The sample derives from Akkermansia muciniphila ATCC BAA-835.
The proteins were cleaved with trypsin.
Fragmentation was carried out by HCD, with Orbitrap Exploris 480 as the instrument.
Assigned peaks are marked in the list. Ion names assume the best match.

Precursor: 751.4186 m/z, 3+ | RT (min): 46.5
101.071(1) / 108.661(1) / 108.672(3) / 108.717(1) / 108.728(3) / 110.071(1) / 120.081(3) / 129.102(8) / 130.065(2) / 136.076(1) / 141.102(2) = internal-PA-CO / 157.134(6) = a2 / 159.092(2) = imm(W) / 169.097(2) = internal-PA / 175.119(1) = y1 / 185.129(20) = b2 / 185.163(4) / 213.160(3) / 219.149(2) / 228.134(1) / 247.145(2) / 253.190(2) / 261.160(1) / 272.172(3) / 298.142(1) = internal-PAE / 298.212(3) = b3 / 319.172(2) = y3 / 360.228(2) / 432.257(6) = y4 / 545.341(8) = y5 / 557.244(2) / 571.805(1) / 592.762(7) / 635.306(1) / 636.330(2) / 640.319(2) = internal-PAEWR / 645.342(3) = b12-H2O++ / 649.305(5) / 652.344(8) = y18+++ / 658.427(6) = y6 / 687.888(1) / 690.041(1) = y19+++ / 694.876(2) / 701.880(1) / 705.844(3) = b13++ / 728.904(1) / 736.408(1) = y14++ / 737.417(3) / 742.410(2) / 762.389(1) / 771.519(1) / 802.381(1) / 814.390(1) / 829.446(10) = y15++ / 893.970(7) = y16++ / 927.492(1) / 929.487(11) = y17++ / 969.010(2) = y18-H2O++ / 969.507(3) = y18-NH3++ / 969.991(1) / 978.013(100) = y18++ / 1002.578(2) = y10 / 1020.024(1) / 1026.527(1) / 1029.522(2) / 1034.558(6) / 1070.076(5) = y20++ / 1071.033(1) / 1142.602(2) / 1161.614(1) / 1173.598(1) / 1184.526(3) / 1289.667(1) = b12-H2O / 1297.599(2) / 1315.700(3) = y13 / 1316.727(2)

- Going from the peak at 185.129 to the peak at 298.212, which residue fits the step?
  It works out to 113.083, which fits leucine or isoleucine (L/I) (residue mass 113.084).

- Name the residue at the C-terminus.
  The residue is arginine (R).

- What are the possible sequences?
  IAIPAEWRPSEGCALLLLSGR
Confidence: 0.90